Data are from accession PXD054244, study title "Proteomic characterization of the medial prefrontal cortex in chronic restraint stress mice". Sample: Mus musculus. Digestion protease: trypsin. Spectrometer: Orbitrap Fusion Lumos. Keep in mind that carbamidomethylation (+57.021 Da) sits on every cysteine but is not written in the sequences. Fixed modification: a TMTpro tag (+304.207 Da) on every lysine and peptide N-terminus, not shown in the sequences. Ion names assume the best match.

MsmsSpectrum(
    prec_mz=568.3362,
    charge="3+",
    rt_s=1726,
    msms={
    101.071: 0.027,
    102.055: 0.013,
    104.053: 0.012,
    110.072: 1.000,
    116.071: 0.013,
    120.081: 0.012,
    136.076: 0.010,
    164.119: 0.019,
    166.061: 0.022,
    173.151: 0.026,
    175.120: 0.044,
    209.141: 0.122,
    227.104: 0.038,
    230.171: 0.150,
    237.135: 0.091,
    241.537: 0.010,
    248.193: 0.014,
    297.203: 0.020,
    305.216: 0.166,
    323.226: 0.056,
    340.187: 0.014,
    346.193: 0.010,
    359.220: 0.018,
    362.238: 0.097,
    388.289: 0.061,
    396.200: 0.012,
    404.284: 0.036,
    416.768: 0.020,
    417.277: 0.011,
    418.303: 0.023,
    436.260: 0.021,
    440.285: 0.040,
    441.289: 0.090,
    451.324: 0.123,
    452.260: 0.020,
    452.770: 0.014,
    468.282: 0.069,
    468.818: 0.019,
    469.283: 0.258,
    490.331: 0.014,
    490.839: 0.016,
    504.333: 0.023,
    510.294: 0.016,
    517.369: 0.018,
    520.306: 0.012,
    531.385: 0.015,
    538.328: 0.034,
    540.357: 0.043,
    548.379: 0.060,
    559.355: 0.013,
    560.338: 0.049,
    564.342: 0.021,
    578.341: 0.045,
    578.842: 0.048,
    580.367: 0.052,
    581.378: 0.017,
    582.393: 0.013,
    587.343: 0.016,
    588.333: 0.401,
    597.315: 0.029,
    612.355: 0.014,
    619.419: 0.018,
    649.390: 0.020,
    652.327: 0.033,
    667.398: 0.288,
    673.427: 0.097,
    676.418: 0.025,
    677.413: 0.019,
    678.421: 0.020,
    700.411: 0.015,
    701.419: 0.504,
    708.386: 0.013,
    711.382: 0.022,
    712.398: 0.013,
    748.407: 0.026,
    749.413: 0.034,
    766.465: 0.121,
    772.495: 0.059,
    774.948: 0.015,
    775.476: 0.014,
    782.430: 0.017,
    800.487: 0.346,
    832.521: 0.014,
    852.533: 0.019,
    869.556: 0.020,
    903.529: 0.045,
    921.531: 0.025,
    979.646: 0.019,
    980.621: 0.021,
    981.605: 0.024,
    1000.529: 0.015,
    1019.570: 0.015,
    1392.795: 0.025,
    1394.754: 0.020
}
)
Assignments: H immonium (110.072) | b4 (701.419) | b3 (588.333) | b5 (800.487) | y3 (667.398) | b6++ (469.283) | tag ion (305.216) | y1 (451.324) | internal-VH-CO (209.141) | y4 (766.465) | a4 (673.427) | b1 (362.238) | internal-VH (237.135) | a5 (772.495) | y2 (580.367) | a3 (560.338) | y5 (903.529) | internal-PE (227.104) | y3-H2O (649.390) | y5++ (452.260) | internal-PEL (340.187) | E immonium (102.055)
Top hit: GPELVHVSEK, highly likely
Precursor error: -2.5 ppm
Explained intensity: 68%